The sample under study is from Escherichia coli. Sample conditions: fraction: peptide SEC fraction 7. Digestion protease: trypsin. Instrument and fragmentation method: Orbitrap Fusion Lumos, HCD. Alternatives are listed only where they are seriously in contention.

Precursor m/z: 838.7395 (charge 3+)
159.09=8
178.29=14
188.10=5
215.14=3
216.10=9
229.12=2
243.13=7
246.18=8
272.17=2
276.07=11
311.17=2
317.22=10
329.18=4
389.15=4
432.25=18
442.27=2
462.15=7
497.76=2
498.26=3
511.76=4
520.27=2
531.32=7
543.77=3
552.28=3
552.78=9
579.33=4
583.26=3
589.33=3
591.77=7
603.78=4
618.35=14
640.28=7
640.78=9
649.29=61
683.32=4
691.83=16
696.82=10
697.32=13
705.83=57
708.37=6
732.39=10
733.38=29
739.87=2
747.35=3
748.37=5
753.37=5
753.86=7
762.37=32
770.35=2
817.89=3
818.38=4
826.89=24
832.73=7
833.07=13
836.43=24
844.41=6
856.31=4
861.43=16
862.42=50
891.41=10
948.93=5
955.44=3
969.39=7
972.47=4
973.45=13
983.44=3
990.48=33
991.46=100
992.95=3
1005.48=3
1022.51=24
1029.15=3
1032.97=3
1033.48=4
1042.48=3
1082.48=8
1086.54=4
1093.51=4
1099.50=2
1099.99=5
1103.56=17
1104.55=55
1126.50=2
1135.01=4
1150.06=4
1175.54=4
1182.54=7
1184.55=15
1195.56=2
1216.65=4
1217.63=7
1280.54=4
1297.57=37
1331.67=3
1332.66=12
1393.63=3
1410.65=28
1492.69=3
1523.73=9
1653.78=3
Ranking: {"NTLLHEQWC(+57.02)DLLEEN(+0.98)SVDAVK": "90%"}
Mods: carbamidomethylation on C9 and deamidation on N15
Error: +8.8 ppm
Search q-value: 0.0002
Protein match: DNA-directed RNA polymerase subunit beta' (rpoC, P0A8T8)
Interpreted peaks: {"y2+": 246.18, "y3+": 317.22, "y4+": 432.25, "y5+": 531.32, "y6+": 618.35, "y7+": 733.38, "y8+": 862.42, "y9+": 991.46, "y10+": 1104.55, "y10++": 552.78, "y11+": 1217.63, "y12+": 1332.66, "y13+": 1492.69, "y18++": 1093.51, "y19++": 1150.06, "b2+": 216.10, "b3+": 329.18, "b4+": 442.27, "b5+": 579.33, "b6+": 708.37, "b7+": 836.43, "b8+": 1022.51, "b8++": 511.76, "b9+": 1182.54, "b9++": 591.77, "b10+": 1297.57, "b10++": 649.29, "b11+": 1410.65, "b11++": 705.83, "b12+": 1523.73, "b12++": 762.37, "b13++": 826.89, "b14++": 891.41, "b15++": 948.93, "b18++": 1099.50, "b19++": 1135.01, "b20++": 1184.55, "y8-H2O+": 844.41, "y9-H2O+": 973.45, "y10-H2O+": 1086.54, "y10-H2O++": 543.77, "b3-H2O+": 311.17, "b8-NH3+": 1005.48, "b9-NH3++": 583.26, "b10-NH3+": 1280.54, "b10-H2O++": 640.28, "b10-NH3++": 640.78, "b11-NH3+": 1393.63, "b11-H2O++": 696.82, "b11-NH3++": 697.32, "b12-H2O++": 753.37, "b12-NH3++": 753.86, "b13-H2O++": 817.89, "b13-NH3++": 818.38, "b16-H2O++": 983.44, "b17-H2O++": 1032.97, "b17-NH3++": 1033.48, "b19-NH3++": 1126.50, "b20-H2O++": 1175.54, "a2+": 188.10, "precursor-H2O+++": 832.73, "int. TL": 215.14, "int. DL": 229.12, "int. LE": 243.13, "int. C(+57.02)D": 276.07, "int. C(+57.02)DL": 389.15, "int. WC(+57.02)D": 462.15, "imm(W)": 159.09, "precursor-H2O+++ isotope": 833.07, "b18++ isotope": 1099.99}